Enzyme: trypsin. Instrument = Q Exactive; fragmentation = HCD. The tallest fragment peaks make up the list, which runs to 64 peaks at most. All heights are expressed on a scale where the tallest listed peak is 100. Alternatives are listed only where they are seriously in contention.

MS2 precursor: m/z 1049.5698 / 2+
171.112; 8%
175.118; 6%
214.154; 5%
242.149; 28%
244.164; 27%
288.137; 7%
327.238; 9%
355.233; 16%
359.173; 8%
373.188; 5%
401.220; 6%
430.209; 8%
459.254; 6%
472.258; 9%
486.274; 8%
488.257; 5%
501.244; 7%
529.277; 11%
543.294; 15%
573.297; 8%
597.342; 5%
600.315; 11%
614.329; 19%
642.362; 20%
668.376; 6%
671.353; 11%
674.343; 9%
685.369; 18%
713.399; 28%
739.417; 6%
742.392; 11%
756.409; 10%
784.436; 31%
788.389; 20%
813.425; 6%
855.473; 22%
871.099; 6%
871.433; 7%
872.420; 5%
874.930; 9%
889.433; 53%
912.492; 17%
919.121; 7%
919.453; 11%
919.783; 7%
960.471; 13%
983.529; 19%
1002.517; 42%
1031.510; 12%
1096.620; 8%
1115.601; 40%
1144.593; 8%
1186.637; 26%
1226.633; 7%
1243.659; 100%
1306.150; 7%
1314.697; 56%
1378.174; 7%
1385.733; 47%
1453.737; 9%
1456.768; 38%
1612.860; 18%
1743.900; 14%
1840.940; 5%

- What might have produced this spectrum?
  AVAIMK[+27.9949]AAAGALITNTNSQPK (90%)

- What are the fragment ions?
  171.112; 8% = b(2)
175.118; 6% = ?
214.154; 5% = a(3)
242.149; 28% = b(3)
244.164; 27% = y(2)
288.137; 7% = internal-MK[+27.9949]
327.238; 9% = a(4)
355.233; 16% = b(4)
359.173; 8% = internal-MK[+27.9949]A
373.188; 5% = ?
401.220; 6% = internal-IMK[+27.9949]
430.209; 8% = internal-MK[+27.9949]AA
459.254; 6% = y(4)
472.258; 9% = internal-AIMK[+27.9949]
486.274; 8% = b(5)
488.257; 5% = ?
501.244; 7% = ?
529.277; 11% = ?
543.294; 15% = ?
573.297; 8% = y(5)
597.342; 5% = ?
600.315; 11% = ?
614.329; 19% = ?
642.362; 20% = b(6)
668.376; 6% = ?
671.353; 11% = ?
674.343; 9% = y(6)
685.369; 18% = ?
713.399; 28% = b(7)
739.417; 6% = ?
742.392; 11% = ?
756.409; 10% = ?
784.436; 31% = b(8)
788.389; 20% = y(7)
813.425; 6% = ?
855.473; 22% = b(9)
871.099; 6% = ?
871.433; 7% = ?
872.420; 5% = ?
874.930; 9% = ?
889.433; 53% = y(8)
912.492; 17% = b(10)
919.121; 7% = ?
919.453; 11% = ?
919.783; 7% = ?
960.471; 13% = ?
983.529; 19% = b(11)
1002.517; 42% = y(9)
1031.510; 12% = ?
1096.620; 8% = b(12)
1115.601; 40% = y(10)
1144.593; 8% = ?
1186.637; 26% = y(11)
1226.633; 7% = y(12)-NH3
1243.659; 100% = y(12)
1306.150; 7% = ?
1314.697; 56% = y(13)
1378.174; 7% = ?
1385.733; 47% = y(14)
1453.737; 9% = ?
1456.768; 38% = y(15)
1612.860; 18% = y(16)
1743.900; 14% = y(17)
1840.940; 5% = ?

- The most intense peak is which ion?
  m/z 1243.659: y(12), the last 12 residues (GALITNTNSQPK), charge 1+.

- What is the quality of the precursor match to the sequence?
  Error -0.1 ppm vs. calculated m/z 1049.5699.

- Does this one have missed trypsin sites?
  It has none.

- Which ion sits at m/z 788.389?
  The peak at m/z 788.389 is the ion y(7), which here means the last 7 residues (NTNSQPK), charge 1+.